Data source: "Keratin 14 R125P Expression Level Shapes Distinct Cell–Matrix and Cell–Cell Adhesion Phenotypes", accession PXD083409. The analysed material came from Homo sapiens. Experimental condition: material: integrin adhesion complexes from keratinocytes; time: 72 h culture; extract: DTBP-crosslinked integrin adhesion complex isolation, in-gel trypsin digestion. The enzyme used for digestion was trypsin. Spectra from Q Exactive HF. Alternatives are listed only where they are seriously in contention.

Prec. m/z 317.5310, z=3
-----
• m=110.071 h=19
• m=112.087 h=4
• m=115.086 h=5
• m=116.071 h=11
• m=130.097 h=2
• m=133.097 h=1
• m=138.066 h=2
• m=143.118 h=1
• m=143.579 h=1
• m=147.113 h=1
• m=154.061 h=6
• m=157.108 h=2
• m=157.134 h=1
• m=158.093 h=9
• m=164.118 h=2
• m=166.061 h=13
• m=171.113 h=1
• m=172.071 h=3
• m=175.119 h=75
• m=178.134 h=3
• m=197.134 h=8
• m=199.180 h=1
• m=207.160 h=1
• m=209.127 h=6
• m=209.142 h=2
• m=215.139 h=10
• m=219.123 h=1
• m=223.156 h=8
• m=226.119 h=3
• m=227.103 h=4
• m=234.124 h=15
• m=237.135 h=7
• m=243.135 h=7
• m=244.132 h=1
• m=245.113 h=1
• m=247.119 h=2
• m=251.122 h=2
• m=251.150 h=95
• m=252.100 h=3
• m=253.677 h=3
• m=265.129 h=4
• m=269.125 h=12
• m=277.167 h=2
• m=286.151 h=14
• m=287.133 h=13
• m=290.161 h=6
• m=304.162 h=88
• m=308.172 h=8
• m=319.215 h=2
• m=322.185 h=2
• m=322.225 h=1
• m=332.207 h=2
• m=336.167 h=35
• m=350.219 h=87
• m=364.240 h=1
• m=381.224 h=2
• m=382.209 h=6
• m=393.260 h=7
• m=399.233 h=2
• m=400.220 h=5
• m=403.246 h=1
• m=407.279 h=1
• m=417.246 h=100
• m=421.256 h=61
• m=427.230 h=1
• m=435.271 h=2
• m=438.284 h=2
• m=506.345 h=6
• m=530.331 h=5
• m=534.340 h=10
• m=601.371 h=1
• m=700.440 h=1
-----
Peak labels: y1 at 175.119 | y2 at 304.162 | y3 at 417.246 | y3^2 at 209.127 | y4 at 530.331 | y5 at 601.371 | y6 at 700.440 | b2 at 251.150 | b3 at 350.219 | b4 at 421.256 | b5 at 534.340 | y1-18 at 157.108 | y1-17 at 158.093 | y2-18 at 286.151 | y2-17 at 287.133 | y2-18^2 at 143.579 | y3-18 at 399.233 | y3-17 at 400.220 | b3-18 at 332.207 | b4-18 at 403.246 | a2 at 223.156 | a3 at 322.225 | a4 at 393.260 | a5 at 506.345 | int VA-28 at 143.118 | int VA at 171.113 | int HV-28 at 209.142 | int LE-28 at 215.139 | int HV at 237.135 | int LE at 243.135 | int HVA at 308.172 | Imm-H at 110.071 | Imm-R-17 at 112.087
Best match: LHVAILER (0.99)
Explained intensity: 79%; Bond coverage: 6 of 7; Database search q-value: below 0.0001; Protein match: Plectin (PLEC, Q15149); Observed mass: 949.571 Da; Residues whose order the peaks leave open: L1-H2